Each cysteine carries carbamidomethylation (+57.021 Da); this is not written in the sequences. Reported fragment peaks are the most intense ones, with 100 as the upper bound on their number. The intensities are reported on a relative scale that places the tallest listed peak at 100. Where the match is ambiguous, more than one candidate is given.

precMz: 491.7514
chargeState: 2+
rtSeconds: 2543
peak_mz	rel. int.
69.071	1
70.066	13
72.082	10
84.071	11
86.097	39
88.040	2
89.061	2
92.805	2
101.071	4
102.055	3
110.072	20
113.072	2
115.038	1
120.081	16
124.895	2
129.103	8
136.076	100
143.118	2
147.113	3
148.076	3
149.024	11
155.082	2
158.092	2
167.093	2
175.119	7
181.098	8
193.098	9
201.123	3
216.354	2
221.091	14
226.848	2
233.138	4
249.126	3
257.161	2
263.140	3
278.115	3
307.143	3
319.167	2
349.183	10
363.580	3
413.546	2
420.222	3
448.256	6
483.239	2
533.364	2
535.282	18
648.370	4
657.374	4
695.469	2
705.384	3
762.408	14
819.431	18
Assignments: {"immonium V": 72.082, "immonium L/I": 86.097, "immonium Y": 136.076, "y1-NH3": 158.092, "y1": 175.119, "a2": 193.098, "LS internal": 201.123, "b2": 221.091, "b3": 278.115, "y3": 349.183, "y4": 448.256, "parent-NH3++": 483.239, "y5": 535.282, "y6": 648.370, "y7": 705.384, "y8": 762.408, "y9": 819.431}
Suggested sequence: YGGGLSVSSR
Assignment confidence: almost certain
Mods: none | Molecular formula: C41H67N13O15 | Theoretical neutral mass: 981.4880 Da | Cleavages seen: 8 of 9 | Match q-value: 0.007 | Protein's organism: Homo sapiens | Precursor neutral mass: 981.488 Da | Order not fixed by the main ion series: none

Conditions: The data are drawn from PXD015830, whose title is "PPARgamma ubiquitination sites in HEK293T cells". Sample: Homo sapiens. The enzyme used for digestion was trypsin. The mass spectrometer used for acquisition was Q Exactive.